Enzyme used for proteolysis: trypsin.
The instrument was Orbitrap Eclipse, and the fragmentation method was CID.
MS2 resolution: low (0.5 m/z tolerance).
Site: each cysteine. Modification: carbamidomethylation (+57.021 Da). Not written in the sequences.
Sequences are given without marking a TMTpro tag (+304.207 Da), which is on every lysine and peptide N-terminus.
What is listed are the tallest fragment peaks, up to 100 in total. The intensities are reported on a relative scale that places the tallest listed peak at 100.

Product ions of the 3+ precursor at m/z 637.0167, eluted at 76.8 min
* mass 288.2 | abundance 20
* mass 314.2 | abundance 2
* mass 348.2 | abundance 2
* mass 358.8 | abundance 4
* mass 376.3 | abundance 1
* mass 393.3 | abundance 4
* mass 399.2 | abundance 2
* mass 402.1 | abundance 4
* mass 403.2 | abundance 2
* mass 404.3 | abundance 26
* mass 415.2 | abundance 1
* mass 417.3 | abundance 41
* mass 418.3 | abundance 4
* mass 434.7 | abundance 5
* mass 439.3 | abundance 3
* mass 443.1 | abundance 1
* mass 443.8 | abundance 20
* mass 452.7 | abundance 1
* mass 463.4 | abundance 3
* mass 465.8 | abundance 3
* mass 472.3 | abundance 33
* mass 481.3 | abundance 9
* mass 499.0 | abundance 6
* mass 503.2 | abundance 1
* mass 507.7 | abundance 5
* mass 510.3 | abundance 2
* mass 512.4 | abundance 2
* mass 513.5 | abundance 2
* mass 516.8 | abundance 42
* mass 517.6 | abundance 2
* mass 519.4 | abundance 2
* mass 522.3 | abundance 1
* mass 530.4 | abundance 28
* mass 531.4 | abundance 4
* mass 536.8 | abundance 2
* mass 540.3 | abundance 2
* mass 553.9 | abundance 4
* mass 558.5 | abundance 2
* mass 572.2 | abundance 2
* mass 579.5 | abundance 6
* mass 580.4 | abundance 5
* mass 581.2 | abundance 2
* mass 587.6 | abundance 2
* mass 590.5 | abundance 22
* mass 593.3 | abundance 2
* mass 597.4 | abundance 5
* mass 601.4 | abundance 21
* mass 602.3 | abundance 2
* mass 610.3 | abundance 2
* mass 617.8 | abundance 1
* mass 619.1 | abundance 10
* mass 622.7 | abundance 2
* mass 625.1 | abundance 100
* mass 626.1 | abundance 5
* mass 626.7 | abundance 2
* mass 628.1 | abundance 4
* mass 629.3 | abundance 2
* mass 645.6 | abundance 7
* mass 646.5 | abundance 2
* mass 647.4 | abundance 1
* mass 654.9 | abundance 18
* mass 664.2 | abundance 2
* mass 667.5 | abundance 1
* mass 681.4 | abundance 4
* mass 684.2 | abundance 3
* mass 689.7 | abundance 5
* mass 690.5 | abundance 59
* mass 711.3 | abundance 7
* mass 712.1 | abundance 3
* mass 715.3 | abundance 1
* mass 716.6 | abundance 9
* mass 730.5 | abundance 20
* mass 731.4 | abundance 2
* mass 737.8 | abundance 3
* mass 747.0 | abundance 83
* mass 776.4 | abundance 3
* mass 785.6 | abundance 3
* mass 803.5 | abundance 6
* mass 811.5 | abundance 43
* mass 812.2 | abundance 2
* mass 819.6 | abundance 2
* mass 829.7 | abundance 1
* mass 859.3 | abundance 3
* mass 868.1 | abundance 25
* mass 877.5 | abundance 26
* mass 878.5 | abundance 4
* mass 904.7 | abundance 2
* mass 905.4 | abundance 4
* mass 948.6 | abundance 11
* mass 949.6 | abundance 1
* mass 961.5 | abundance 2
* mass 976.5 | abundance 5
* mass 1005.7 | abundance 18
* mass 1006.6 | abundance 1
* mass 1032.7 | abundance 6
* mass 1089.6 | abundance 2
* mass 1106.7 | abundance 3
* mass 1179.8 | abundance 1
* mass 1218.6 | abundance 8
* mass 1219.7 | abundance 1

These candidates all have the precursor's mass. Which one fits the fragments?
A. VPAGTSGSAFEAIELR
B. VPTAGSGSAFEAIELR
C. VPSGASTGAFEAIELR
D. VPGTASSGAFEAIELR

Option C, VPSGASTGAFEAIELR. Matching b and y ions: 15 for A, 15 for B, 21 for C and 18 for D.

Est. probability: 99%
Identified fragments: b13^2+ (747.0) | b12^2+ (690.5) | b14^2+ (811.5) | b9^2+ (516.8) | y3 (417.3) | b8-H2O^2+ (472.3) | y4 (530.4) | y7 (877.5) | b1 (404.3) | b15^2+ (868.1) | b10^2+ (590.5) | y5 (601.4) | y6 (730.5) | y2 (288.2) | b11^2+ (654.9) | y9 (1005.7) | y8 (948.6) | b5 (716.6) | b8^2+ (481.3) | b4 (645.6) | b9 (1032.7) | b6 (803.5) | y11^2+ (597.4) | y7 M+1 (878.5) | y10^2+ (553.9) | y3 M+1 (418.3) | b12-H2O^2+ (681.4) | y4 M+1 (531.4) | b6-H2O (785.6) | y7^2+ (439.3) | y10 (1106.7) | y6 M+1 (731.4) | b7 (904.7) | y5 M+1 (602.3) | b4 M+1 (646.5) | y9 M+1 (1006.6) | y8 M+1 (949.6)